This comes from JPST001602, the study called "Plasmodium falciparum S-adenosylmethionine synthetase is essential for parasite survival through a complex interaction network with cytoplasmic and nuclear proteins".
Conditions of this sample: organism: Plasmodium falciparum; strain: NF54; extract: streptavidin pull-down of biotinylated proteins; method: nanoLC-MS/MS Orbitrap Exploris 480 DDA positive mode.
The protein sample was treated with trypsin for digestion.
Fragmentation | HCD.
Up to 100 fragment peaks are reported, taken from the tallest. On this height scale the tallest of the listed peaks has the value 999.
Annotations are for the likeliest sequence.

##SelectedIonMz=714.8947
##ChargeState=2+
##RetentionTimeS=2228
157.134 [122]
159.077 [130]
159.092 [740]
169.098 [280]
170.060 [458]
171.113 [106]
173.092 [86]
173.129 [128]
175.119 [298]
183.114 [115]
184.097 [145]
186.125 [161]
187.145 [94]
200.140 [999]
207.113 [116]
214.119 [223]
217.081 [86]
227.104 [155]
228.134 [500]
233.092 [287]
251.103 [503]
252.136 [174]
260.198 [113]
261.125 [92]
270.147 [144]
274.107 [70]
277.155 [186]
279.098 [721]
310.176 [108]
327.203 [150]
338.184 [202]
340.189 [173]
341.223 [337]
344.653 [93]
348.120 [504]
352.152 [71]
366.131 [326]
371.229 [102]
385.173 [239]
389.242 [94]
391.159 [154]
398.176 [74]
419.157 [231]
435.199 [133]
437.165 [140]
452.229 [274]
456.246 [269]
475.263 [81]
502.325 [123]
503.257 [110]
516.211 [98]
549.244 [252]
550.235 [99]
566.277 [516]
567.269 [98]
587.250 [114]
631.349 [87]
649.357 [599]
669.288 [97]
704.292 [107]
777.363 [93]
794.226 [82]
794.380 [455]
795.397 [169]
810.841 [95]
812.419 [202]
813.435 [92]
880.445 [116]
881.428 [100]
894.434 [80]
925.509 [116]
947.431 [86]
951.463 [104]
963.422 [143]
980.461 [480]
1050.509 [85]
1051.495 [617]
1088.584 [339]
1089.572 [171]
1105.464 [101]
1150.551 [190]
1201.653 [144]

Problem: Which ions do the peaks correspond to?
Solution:
- 200.140: a2
- 228.134: b2
- 310.176: y2
- 340.189: internal PEI
- 341.223: b3
- 631.349: y5-H2O
- 649.357: y5
- 795.397: y6-NH3
- 812.419: y6
- 925.509: y7
- 1088.584: y8
- 1201.653: y9

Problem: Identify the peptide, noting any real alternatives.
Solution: NLIYLYPEIYK (prob. 99%)

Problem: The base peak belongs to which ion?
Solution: The identity of the m/z 200.140 peak is a2: the first 2 residues (NL), charge 1+, minus CO.

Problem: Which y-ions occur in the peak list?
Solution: y2, y5, y6, y7, y8 and y9.

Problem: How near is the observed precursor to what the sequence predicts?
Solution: Calculated m/z 714.8923 implies an error of +3.4 ppm.